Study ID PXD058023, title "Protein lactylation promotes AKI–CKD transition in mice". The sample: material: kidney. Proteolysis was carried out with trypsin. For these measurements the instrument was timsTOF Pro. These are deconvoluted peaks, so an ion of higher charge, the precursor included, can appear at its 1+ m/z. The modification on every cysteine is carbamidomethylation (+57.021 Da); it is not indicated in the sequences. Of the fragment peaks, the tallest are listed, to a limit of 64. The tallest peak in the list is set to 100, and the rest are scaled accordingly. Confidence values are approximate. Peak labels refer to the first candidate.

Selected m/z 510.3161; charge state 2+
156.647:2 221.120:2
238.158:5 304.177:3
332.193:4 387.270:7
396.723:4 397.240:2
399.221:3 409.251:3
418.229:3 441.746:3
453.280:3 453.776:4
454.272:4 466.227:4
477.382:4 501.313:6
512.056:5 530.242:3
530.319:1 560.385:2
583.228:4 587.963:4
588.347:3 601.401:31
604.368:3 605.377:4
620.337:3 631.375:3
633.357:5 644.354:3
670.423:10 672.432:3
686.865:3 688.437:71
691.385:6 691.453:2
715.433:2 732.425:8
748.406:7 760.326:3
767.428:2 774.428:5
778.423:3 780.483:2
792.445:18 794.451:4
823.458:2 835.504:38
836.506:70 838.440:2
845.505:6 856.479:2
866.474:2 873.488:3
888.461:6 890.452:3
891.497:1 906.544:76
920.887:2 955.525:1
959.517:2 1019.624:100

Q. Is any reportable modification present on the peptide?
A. Yes. On the peptide: hydroxyisobutyrylation on K5.

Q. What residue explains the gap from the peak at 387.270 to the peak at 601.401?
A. For a gap of 214.131, the match is lysine (K) with hydroxyisobutyrylation, with residue mass 214.132.

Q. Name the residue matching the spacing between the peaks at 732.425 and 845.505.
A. The gap amounts to 113.080; the matching residue is leucine or isoleucine (L/I) at residue mass 113.084.

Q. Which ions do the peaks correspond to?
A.
387.270 y3 +VLR
601.401 y4 +K(hib)
688.437 y5 +S
835.504 y6 +F
906.544 y7 +A
453.776 y7^2
332.193 b3 +LAF
633.357 b5 +SK(hib)
732.425 b6 +V
845.505 b7 +L
670.423 y5-18
409.251 y6-18^2
501.313 prec-18^2
1019.624 prec

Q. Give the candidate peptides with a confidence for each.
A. LAFSK(hib)VLR
Estimated confidence: high, 90%

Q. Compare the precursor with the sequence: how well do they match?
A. A theoretical m/z of 510.3160 puts the error at +0.1 ppm.

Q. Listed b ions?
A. b3, b5, b6 and b7.